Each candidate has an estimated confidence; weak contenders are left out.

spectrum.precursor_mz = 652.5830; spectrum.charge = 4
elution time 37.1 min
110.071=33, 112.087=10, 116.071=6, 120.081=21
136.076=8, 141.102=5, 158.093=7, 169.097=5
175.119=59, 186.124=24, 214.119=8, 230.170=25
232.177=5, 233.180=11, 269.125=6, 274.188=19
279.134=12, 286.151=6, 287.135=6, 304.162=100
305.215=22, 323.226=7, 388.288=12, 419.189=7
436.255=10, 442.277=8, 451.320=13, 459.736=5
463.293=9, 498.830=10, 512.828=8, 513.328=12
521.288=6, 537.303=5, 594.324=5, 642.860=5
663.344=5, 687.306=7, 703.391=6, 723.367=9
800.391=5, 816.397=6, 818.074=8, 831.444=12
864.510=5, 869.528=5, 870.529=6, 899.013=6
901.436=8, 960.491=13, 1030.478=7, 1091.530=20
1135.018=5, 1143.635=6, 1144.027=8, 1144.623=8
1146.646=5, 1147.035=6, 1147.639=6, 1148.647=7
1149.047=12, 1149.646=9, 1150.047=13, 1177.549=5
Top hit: (+304.21)-MTGEEK(+304.21)EFETIERDER (prob. 99%)
Modifications: a TMTpro tag on the N-terminus and a TMTpro tag on K6 | Calculated monoisotopic mass: 2606.3143 Da | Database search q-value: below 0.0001 | Source protein: Cleavage and polyadenylation specificity factor subunit 1 (CPSF1, Q10570) | Position in protein: 1050-1065 | Taxon: Homo sapiens | Neutral mass: 2606.303 Da | Order not shown by the fragments: E5-K6, E7-E9, T10-R13
Explained peaks: 304.162 (y2) | 175.119 (y1) | 305.215 (tag ion) | 120.081 (immonium F) | 112.087 (immonium R-17) | 436.255 (b1) | 723.367 (b4) | 901.436 (y7-17) | 158.093 (y1-17) | 1030.478 (y8-17) | 419.189 (y3) | 687.306 (y5-17) | 287.135 (y2-17) | 286.151 (y2-18) | 1177.549 (y9-17) | 800.391 (y6-17) | 537.303 (b2) | 594.324 (b3) | 459.736 (y7^2) | 642.860 (b6^2)

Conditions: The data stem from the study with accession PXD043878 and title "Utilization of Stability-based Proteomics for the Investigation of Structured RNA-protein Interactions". The sample derives from Homo sapiens. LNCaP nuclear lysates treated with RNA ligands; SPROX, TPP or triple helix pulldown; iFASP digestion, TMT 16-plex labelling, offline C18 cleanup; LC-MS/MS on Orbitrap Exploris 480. Sample details: strain: LNCaP; material: nuclear lysate. Proteolytic enzyme: trypsin. Run on Orbitrap Exploris 480, fragmented with HCD.